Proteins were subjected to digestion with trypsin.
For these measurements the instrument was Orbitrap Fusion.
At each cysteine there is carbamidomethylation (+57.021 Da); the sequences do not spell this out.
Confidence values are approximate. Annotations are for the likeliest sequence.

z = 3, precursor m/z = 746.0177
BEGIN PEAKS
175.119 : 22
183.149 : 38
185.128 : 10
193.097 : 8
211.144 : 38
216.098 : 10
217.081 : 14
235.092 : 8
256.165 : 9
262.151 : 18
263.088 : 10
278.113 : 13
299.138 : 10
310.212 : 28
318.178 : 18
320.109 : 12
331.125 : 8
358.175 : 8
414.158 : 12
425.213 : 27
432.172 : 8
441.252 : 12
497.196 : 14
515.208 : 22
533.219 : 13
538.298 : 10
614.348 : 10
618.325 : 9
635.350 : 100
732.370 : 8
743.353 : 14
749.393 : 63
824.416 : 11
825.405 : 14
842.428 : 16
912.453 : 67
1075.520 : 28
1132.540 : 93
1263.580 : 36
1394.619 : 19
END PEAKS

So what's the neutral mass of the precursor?
M = (m/z − 1.00728) × 3 = 2235.031 Da.

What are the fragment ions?
175.119 y1, 262.151 y2, 425.213 y3, 538.298 y4, 635.350 y5, 318.178 y5^2+, 749.393 y6, 912.453 y7, 1075.520 y8, 1132.540 y9, 1263.580 y10, 1394.619 y11, 217.081 b2, 331.125 b3, 432.172 b4, 533.219 b5, 743.353 b7, 842.428 b8, 618.325 y5-NH3, 732.370 y6-NH3, 414.158 b4-H2O, 515.208 b5-H2O, 824.416 b8-H2O, 825.405 b8-NH3, 183.149 int(PI-CO), 211.144 int(PI), 216.098 int(NT), 235.092 int(MM-CO), 263.088 int(MM), 278.113 int(YN), 310.212 int(PIV), 320.109 int(MMG), 441.252 int(PIVM)

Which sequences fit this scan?
TDNTTPIVMMGYYNPIYSR, 0.99

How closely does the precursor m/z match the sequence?
Referenced to the computed m/z of 746.0186, the error is -1.2 ppm.

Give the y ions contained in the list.
y1, y2, y3, y4, y5, y6, y7, y8, y9, y10 and y11.

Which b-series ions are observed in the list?
b2, b3, b4, b5, b7 and b8.